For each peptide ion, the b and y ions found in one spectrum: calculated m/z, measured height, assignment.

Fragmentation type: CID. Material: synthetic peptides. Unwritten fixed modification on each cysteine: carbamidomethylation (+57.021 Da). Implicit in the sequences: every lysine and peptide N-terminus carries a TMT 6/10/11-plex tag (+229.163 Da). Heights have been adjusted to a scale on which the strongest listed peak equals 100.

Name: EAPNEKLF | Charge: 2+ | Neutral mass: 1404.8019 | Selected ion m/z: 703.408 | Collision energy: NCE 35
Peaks
#1 359.213 : 44 b1
#2 430.250 : 39 b2
#3 488.787 : 2 y6(2+)
#4 524.305 : 1 y7(2+)
#5 527.303 : 2 b3
#6 564.327 : 47 b6(2+)
#7 620.869 : 100 b7(2+)
#8 636.428 : 23 y3
#9 641.346 : 5 b4
#10 765.471 : 5 y4
#11 770.388 : 20 b5
#12 879.514 : 4 y5
#13 976.567 : 63 y6
#14 1047.604 : 36 y7

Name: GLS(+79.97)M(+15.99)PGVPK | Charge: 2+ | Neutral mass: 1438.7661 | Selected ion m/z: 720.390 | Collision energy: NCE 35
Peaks
#1 287.192 : 3 b1
#2 376.276 : 7 y1
#3 400.276 : 7 b2
#4 473.328 : 100 y2
#5 567.274 : 4 b3
#6 572.397 : 4 y3
#7 629.418 : 7 y4
#8 726.471 : 26 y5
#9 868.384 : 2 b6
#10 873.507 : 21 y6
#11 967.452 : 38 b7
#12 1040.505 : 3 y7
#13 1064.505 : 1 b8

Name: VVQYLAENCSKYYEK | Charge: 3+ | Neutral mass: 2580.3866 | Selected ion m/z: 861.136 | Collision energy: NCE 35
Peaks
#1 329.239 : 24 b1
#2 376.276 : 24 y1
#3 416.226 : 13 y4(2+)
#4 428.307 : 20 b2
#5 505.318 : 17 y2
#6 556.366 : 25 b3
#7 594.855 : 10 y5(2+)
#8 638.371 : 14 y6(2+)
#9 668.382 : 22 y3
#10 718.386 : 17 y7(2+)
#11 719.429 : 32 b4
#12 775.408 : 50 y8(2+)
#13 831.445 : 41 y4
#14 832.513 : 48 b5
#15 839.929 : 80 y9(2+)
#16 875.448 : 42 y10(2+)
#17 903.550 : 18 b6
#18 931.990 : 22 y11(2+)
#19 957.513 : 22 b12(2+)
#20 1013.521 : 55 y12(2+)
#21 1032.593 : 25 b7
#22 1039.045 : 19 b13(2+)
#23 1077.551 : 27 y13(2+)
#24 1103.566 : 46 b14(2+)
#25 1127.085 : 100 y14(2+)
#26 1146.636 : 7 b8
#27 1188.703 : 5 y5
#28 1275.735 : 5 y6
#29 1306.666 : 7 b9
#30 1393.698 : 4 b10
#31 1435.766 : 3 y7
#32 1549.808 : 6 y8
#33 1678.851 : 2 y9
#34 1749.888 : 4 y10
#35 1750.956 : 4 b11

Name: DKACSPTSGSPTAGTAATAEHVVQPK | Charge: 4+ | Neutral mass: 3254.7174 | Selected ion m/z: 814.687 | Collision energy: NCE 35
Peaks
#1 301.197 : 1 y3(2+)
#2 345.197 : 5 b1
#3 376.276 : 11 y1
#4 436.921 : 2 y10(3+)
#5 467.265 : 4 b4(2+)
#6 468.795 : 6 y6(2+)
#7 473.328 : 83 y2
#8 510.781 : 8 b5(2+)
#9 533.316 : 2 y7(2+)
#10 536.968 : 2 y14(3+)
#11 559.307 : 1 b6(2+)
#12 568.835 : 2 y8(2+)
#13 570.651 : 2 y15(3+)
#14 601.387 : 19 y3
#15 603.002 : 3 y16(3+)
#16 609.831 : 11 b7(2+)
#17 619.359 : 2 y9(2+)
#18 632.013 : 1 y17(3+)
#19 651.020 : 1 y18(3+)
#20 653.347 : 11 b8(2+)
#21 654.877 : 3 y10(2+)
#22 680.030 : 1 y19(3+)
#23 681.858 : 12 b9(2+)
#24 690.396 : 2 y11(2+)
#25 700.456 : 65 y4
#26 702.455 : 6 b2
#27 713.713 : 2 y20(3+)
#28 725.374 : 42 b10(2+)
#29 740.920 : 5 y12(2+)
#30 746.064 : 5 y21(3+)
#31 769.430 : 7 y13(2+)
#32 773.492 : 3 b3
#33 773.900 : 3 b11(2+)
#34 775.075 : 3 y22(3+)
#35 799.524 : 26 y5
#36 804.949 : 6 y14(2+)
#37 819.741 : 35 b21(3+)
#38 824.424 : 6 b12(2+)
#39 852.097 : 2 y24(3+)
#40 852.764 : 100 b22(3+)
#41 855.473 : 3 y15(2+)
#42 859.943 : 9 b13(2+)
#43 885.786 : 74 b23(3+)
#44 888.454 : 6 b14(2+)
#45 903.999 : 20 y16(2+)
#46 928.473 : 56 b24(3+)
#47 933.523 : 3 b4
#48 936.583 : 12 y6
#49 938.977 : 6 b15(2+)
#50 947.515 : 3 y17(2+)
#51 960.824 : 2 b25(3+)
#52 971.183 : 8 y25(3+)
#53 974.496 : 10 b16(2+)
#54 976.026 : 5 y18(2+)
#55 1010.015 : 19 b17(2+)
#56 1019.542 : 5 y19(2+)
#57 1020.555 : 6 b5
#58 1060.538 : 10 b18(2+)
#59 1065.625 : 6 y7
#60 1070.066 : 2 y20(2+)
#61 1096.057 : 9 b19(2+)
#62 1118.592 : 7 y21(2+)
#63 1136.662 : 3 y8
#64 1160.578 : 49 b20(2+)
#65 1162.108 : 3 y22(2+)
#66 1218.655 : 1 b7
#67 1237.710 : 3 y9
#68 1308.747 : 1 y10
#69 1328.176 : 1 b23(2+)
#70 1449.741 : 4 b10

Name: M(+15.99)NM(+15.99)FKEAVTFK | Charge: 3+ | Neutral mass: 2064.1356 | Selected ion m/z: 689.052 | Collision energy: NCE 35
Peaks
#1 624.392 : 100 y3
#2 636.330 : 50 b6(2+)
#3 640.903 : 50 y7(2+)
#4 721.383 : 50 b8(2+)
#5 923.540 : 100 y6

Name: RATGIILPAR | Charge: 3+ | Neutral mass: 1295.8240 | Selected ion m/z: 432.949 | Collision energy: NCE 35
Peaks
#1 172.108 : 5 y3(2+)
#2 175.119 : 34 y1
#3 193.639 : 7 b1(2+)
#4 229.158 : 8 b2(2+)
#5 246.156 : 4 y2
#6 279.682 : 3 b3(2+)
#7 285.192 : 1 y5(2+)
#8 308.192 : 19 b4(2+)
#9 343.209 : 72 y3
#10 364.734 : 22 b5(2+)
#11 386.271 : 2 b1
#12 421.276 : 55 b6(2+)
#13 456.293 : 53 y4
#14 457.308 : 11 b2
#15 477.819 : 100 b7(2+)
#16 526.345 : 48 b8(2+)
#17 561.863 : 93 b9(2+)
#18 569.377 : 44 y5
#19 615.378 : 3 b4
#20 682.461 : 6 y6
#21 728.462 : 12 b5
#22 739.482 : 4 y7
#23 840.530 : 2 y8
#24 841.546 : 15 b6
#25 911.567 : 2 y9
#26 954.630 : 8 b7

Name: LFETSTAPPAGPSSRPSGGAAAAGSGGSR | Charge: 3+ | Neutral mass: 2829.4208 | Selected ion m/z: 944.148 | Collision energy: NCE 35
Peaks
#1 343.254 : 10 b1
#2 376.194 : 3 y4
#3 463.226 : 1 y5
#4 490.323 : 10 b2
#5 503.239 : 1 y13(2+)
#6 520.247 : 3 y6
#7 551.765 : 2 y14(2+)
#8 591.284 : 7 y7
#9 619.365 : 24 b3
#10 629.816 : 2 y15(2+)
#11 662.322 : 2 y8
#12 673.332 : 4 y16(2+)
#13 716.848 : 2 y17(2+)
#14 720.413 : 12 b4
#15 733.359 : 7 y9
#16 765.374 : 7 y18(2+)
#17 793.885 : 9 y19(2+)
#18 804.396 : 3 y10
#19 807.445 : 10 b5
#20 829.404 : 5 y20(2+)
#21 861.417 : 6 y11
#22 864.960 : 20 b15(2+)
#23 877.930 : 11 y21(2+)
#24 908.493 : 52 b6
#25 913.486 : 5 b16(2+)
#26 918.439 : 18 y12
#27 926.456 : 100 y22(2+)
#28 961.975 : 36 y23(2+)
#29 979.530 : 50 b7
#30 985.513 : 3 b18(2+)
#31 1005.471 : 3 y13
#32 1012.499 : 22 y24(2+)
#33 1014.023 : 4 b19(2+)
#34 1049.542 : 5 b20(2+)
#35 1056.015 : 36 y25(2+)
#36 1076.583 : 2 b8
#37 1085.061 : 9 b21(2+)
#38 1102.524 : 31 y14
#39 1106.539 : 69 y26(2+)
#40 1120.579 : 6 b22(2+)
#41 1156.098 : 3 b23(2+)
#42 1171.060 : 33 y27(2+)
#43 1173.635 : 1 b9
#44 1184.608 : 4 b24(2+)
#45 1228.124 : 4 b25(2+)
#46 1244.672 : 90 b10
#47 1256.635 : 4 b26(2+)
#48 1285.146 : 2 b27(2+)
#49 1301.694 : 23 b11
#50 1328.662 : 21 b28(2+)
#51 1728.912 : 1 b15

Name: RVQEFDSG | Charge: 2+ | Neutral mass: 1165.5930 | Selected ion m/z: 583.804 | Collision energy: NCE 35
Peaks
#1 371.724 : 6 b4(2+)
#2 386.271 : 1 b1
#3 445.258 : 3 b5(2+)
#4 485.340 : 1 b2
#5 502.772 : 100 b6(2+)
#6 546.288 : 6 b7(2+)
#7 613.398 : 1 b3
#8 742.441 : 2 b4
#9 889.509 : 1 b5
#10 1004.536 : 1 b6

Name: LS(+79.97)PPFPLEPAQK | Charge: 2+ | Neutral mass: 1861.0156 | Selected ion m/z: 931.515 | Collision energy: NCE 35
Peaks
#1 343.254 : 4 b1
#2 376.276 : 7 y1
#3 504.334 : 2 y2
#4 510.253 : 14 b2
#5 575.371 : 2 y3
#6 628.366 : 2 y9(2+)
#7 672.424 : 30 y4
#8 676.892 : 13 y10(2+)
#9 801.467 : 6 y5
#10 851.427 : 9 b5
#11 914.551 : 4 y6
#12 1011.604 : 17 y7
#13 1061.563 : 3 b7
#14 1158.672 : 3 y8
#15 1190.606 : 10 b8
#16 1255.725 : 4 y9
#17 1352.778 : 100 y10
#18 1486.754 : 2 b11

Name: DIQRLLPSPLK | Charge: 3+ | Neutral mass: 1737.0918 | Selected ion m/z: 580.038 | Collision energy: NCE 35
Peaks
#1 188.642 : 2 y1(2+)
#2 337.226 : 5 y4(2+)
#3 345.197 : 26 b1
#4 371.724 : 50 b4(2+)
#5 376.276 : 48 y1
#6 385.752 : 4 y5(2+)
#7 428.266 : 34 b5(2+)
#8 442.294 : 2 y6(2+)
#9 458.281 : 18 b2
#10 484.808 : 50 b6(2+)
#11 489.360 : 20 y2
#12 533.335 : 8 b7(2+)
#13 586.413 : 57 y3
#14 625.377 : 5 b9(2+)
#15 640.916 : 4 y9(2+)
#16 673.445 : 25 y4
#17 681.919 : 16 b10(2+)
#18 697.458 : 100 y10(2+)
#19 742.441 : 3 b4
#20 770.497 : 82 y5
#21 855.525 : 4 b5
#22 883.581 : 3 y6
#23 968.609 : 17 b6
#24 996.665 : 6 y7
#25 1152.767 : 6 y8
#26 1362.831 : 2 b10

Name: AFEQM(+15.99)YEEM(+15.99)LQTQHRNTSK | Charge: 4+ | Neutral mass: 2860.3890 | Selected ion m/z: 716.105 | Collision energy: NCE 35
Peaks
#1 376.276 : 18 y1
#2 417.753 : 9 y5(2+)
#3 448.276 : 9 b2
#4 463.308 : 9 y2
#5 486.283 : 18 y6(2+)
#6 550.312 : 9 y7(2+)
#7 564.355 : 18 y3
#8 573.300 : 18 y12(3+)
#9 577.318 : 9 b3
#10 600.836 : 36 y8(2+)
#11 616.314 : 18 y13(3+)
#12 664.865 : 64 y9(2+)
#13 670.669 : 18 y14(3+)
#14 678.398 : 36 y4
#15 705.377 : 100 b4
#16 721.407 : 27 y10(2+)
#17 762.367 : 18 y16(3+)
#18 794.925 : 27 y11(2+)
#19 800.370 : 18 b17(3+)
#20 829.381 : 18 b18(3+)
#21 834.500 : 9 y5
#22 852.412 : 27 b5
#23 859.446 : 64 y12(2+)
#24 923.968 : 18 y13(2+)
#25 1005.499 : 18 y14(2+)
#26 1015.476 : 9 b6

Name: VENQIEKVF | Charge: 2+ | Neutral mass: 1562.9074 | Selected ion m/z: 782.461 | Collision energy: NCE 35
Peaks
#1 329.239 : 7 b1
#2 458.281 : 11 b2
#3 572.324 : 6 b3
#4 622.413 : 15 y3
#5 650.387 : 55 b7(2+)
#6 700.383 : 100 b4
#7 751.455 : 15 y4
#8 813.467 : 9 b5
#9 864.539 : 8 y5
#10 942.509 : 17 b6
#11 992.598 : 4 y6
#12 1106.641 : 15 y7
#13 1235.683 : 15 y8